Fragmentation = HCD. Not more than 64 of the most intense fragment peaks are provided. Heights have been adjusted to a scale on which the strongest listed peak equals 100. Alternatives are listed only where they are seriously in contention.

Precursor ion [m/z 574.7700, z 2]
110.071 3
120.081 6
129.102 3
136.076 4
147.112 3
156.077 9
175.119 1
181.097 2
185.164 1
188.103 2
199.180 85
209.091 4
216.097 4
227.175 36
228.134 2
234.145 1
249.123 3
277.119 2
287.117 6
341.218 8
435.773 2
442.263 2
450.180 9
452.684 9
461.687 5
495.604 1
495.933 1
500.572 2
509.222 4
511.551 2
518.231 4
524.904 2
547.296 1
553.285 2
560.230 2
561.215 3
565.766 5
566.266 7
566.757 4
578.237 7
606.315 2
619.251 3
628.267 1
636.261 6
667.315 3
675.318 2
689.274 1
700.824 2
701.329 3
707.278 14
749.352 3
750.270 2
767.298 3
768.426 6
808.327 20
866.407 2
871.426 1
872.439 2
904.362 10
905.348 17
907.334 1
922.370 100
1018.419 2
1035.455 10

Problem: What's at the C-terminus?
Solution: That is histidine (H).

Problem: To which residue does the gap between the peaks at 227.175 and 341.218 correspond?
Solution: Measured gap 114.043 versus residue mass 114.043: a match to asparagine (N).

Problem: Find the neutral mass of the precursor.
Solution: That works out to 1147.525 Da: (m/z − 1.00728) × 2.

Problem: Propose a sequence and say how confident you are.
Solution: IINTEQYMH
ID confidence: 0.99

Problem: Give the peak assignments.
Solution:
* 110.071 = Imm-H
* 136.076 = Imm-Y
* 156.077 = y1
* 188.103 = int. NT-CO
* 199.180 = a2
* 216.097 = int. NT
* 227.175 = b2
* 228.134 = int. IN
* 287.117 = y2
* 341.218 = b3
* 442.263 = b4
* 450.180 = y3
* 452.684 = y7-H2O 2+
* 461.687 = y7 2+
* 509.222 = y8-H2O 2+
* 518.231 = y8 2+
* 560.230 = y4-H2O
* 561.215 = y4-NH3
* 565.766 = prec-H2O 2+
* 566.266 = prec-H2O 2+ isotope
* 578.237 = y4
* 689.274 = y5-H2O
* 707.278 = y5
* 808.327 = y6
* 904.362 = y7-H2O
* 905.348 = y7-NH3
* 922.370 = y7
* 1018.419 = y8-NH3
* 1035.455 = y8

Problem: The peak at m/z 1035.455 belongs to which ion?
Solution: That peak, m/z 1035.455, is y8: the last 8 residues (INTEQYMH), charge 1+.

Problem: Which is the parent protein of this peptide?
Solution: 5'-nucleotidase domain-containing protein 2 (NT5DC2, Q9H857), residues 388 to 396.